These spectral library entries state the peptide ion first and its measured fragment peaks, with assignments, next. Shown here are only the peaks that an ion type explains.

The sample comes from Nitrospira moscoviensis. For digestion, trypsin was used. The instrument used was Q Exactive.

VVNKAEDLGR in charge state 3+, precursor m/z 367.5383
84.045 7 E-H2O immonium
84.081 54 K-NH3 immonium
86.096 71 L/I immonium
87.055 12 N immonium
88.039 15 D immonium
112.087 7 R-NH3 immonium
158.091 10 y1-NH3
171.148 87 a2
175.118 35 y1
199.143 12 b2
200.139 8 internal-KA
214.117 8 internal-VN
215.112 9 y2-NH3
232.139 14 y2
243.143 16 internal-NK
314.180 9 internal-NKA
316.113 8 internal-AED
345.222 80 y3
386.199 8 y7-NH3^2
394.713 22 y7^2
443.223 20 y4-NH3
451.734 13 y8^2
460.247 27 y4
571.278 8 y5-H2O
589.290 48 y5
660.327 100 y6
788.420 16 y7
Conf.: high

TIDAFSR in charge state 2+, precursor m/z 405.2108
60.045 6 S immonium
74.060 12 a1
86.097 100 L/I immonium
88.040 12 D immonium
112.087 8 R-NH3 immonium
120.080 20 F immonium
158.091 7 y1-NH3
175.118 45 y1
187.143 79 a2
245.122 5 y2-NH3
480.254 11 y4
595.281 24 y5
Conf.: fairly high

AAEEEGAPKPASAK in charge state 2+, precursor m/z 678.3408
102.055 34 E immonium
115.086 42 a2
129.102 27 y1-H2O
130.086 16 y1-NH3
143.081 84 b2
147.112 23 y1
169.096 6 internal-AP
173.091 5 internal-AE-CO
201.086 22 internal-AE
218.149 12 y2
226.154 58 internal-PK
231.096 10 internal-EE-CO
241.080 30 internal-EE-H2O
256.128 7 internal-PAS
258.106 5 internal-EGA
259.091 35 internal-EE
272.123 38 b3
298.101 6 internal-EEG-H2O
305.180 16 y3
312.116 6 internal-AEE-H2O
316.112 6 internal-EEG
327.165 9 internal-PASA
330.128 12 internal-AEE
349.711 5 y7^2
370.121 8 internal-EEE-H2O
373.169 5 a4
376.218 4 y4
388.133 8 internal-EEE
394.244 6 internal-APKP
401.164 15 b4
413.741 8 y9^2
455.260 11 y5-H2O
469.260 5 y10-H2O^2
473.270 100 y5
478.262 10 y10^2
481.275 10 internal-PKPAS
533.778 7 y11-H2O^2
542.781 7 y11^2
552.311 18 internal-PKPASA
587.229 6 b6
598.299 8 y12-H2O^2
601.364 7 y6
607.304 11 y12^2
642.823 7 y13^2
698.416 91 y7
769.452 13 y8
826.473 52 y9
937.505 9 y10-H2O
955.515 26 y10
1066.557 5 y11-H2O
1084.557 15 y11
1213.609 5 y12
Conf.: high